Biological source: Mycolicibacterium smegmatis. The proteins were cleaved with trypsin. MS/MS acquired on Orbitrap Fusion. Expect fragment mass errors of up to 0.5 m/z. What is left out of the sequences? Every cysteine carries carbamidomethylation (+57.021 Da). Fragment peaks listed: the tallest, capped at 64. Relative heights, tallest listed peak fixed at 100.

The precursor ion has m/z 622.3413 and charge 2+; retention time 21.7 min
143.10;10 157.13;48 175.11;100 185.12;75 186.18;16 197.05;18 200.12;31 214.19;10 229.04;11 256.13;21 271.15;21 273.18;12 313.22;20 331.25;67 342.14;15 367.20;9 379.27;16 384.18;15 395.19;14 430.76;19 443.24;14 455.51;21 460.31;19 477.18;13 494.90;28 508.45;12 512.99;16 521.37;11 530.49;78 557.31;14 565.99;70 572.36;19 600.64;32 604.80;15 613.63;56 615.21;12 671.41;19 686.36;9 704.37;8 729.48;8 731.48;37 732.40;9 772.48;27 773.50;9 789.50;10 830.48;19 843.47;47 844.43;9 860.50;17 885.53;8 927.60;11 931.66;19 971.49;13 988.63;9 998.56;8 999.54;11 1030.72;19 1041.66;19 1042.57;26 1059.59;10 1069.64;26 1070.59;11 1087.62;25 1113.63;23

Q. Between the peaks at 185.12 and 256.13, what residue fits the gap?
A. Measured gap 71.01 versus residue mass 71.04: a match to alanine (A).

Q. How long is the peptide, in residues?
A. 11 residues in total.

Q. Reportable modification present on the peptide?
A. Nope.

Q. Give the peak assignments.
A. [(175.11, "y1"), (331.25, "y2"), (460.31, "y3"), (789.50, "y6"), (395.19, "y6^2"), (860.50, "y7"), (430.76, "y7^2"), (988.63, "y8"), (494.90, "y8^2"), (1059.59, "y9"), (530.49, "y9^2"), (565.99, "y10^2"), (185.12, "b2"), (256.13, "b3"), (384.18, "b4"), (1069.64, "b10"), (313.22, "y2-H2O"), (443.24, "y3-NH3"), (671.41, "y5-NH3"), (843.47, "y7-NH3"), (971.49, "y8-NH3"), (1042.57, "y9-NH3"), (367.20, "b4-NH3"), (885.53, "a9"), (157.13, "a2 or y1-H2O"), (613.63, "prec-H2O^2"), (844.43, "y7-NH3 M+1"), (1070.59, "b10 M+1")]

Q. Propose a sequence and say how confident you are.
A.
1) IAAQATVEERR - almost certain, 99%